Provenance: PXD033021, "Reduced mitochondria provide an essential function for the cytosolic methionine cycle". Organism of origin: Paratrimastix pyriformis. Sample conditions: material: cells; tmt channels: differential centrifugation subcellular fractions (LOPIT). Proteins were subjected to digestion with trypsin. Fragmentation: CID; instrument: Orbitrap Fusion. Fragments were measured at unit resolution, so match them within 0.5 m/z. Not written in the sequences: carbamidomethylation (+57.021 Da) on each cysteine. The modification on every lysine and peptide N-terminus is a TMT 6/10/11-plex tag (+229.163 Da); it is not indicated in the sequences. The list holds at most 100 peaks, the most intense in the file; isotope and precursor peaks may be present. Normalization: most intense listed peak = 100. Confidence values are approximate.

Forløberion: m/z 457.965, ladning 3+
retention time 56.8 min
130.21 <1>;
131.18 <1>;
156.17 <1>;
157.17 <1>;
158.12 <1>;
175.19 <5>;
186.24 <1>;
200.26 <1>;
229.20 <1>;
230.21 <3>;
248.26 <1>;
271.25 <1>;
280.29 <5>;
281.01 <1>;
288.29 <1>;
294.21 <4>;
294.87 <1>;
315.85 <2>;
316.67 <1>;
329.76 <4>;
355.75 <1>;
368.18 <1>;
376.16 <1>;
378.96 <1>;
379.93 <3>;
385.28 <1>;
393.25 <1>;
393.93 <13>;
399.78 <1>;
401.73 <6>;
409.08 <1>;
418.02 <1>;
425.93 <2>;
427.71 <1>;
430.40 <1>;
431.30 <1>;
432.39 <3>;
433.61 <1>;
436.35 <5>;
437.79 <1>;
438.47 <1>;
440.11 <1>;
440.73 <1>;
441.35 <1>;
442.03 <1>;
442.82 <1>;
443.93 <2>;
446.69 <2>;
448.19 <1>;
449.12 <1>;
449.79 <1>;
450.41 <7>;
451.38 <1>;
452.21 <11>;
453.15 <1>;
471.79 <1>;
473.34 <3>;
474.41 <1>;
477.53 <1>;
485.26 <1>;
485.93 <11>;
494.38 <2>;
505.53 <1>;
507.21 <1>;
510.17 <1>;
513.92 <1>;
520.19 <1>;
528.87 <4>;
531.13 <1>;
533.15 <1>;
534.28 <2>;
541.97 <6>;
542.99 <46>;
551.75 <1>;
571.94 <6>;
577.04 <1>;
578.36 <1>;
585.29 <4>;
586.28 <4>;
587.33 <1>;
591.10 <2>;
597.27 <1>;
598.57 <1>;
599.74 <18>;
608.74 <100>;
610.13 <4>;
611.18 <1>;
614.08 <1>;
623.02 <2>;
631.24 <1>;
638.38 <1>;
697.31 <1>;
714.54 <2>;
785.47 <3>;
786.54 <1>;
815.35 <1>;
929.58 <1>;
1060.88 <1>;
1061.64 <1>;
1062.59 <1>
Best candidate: KAQLANIR
P(correct): 99%
Mods: only the fixed ones
Monoisotopic mass: 1370.8764 Da
Intensity explained: 34%
Protein match: T-complex protein 1 subunit gamma (PAPYR_254, A0ABQ8UV95)
Precursor neutral mass: 1370.873 Da
Order not fixed by the main ion series: none
Ions assigned: 175.19 (y1 +R); 473.34 (y4 +ANI); 586.28 (y5 +L); 714.54 (y6 +Q); 785.47 (y7 +A); 329.76 (b2++ +KA); 450.41 (b4++ +QL); 485.93 (b5++ +A); 542.99 (b6++ +N); 599.74 (b7++ +I); 452.21 (precursor-H2O+++); 474.41 (y4 13C); 587.33 (y5 13C)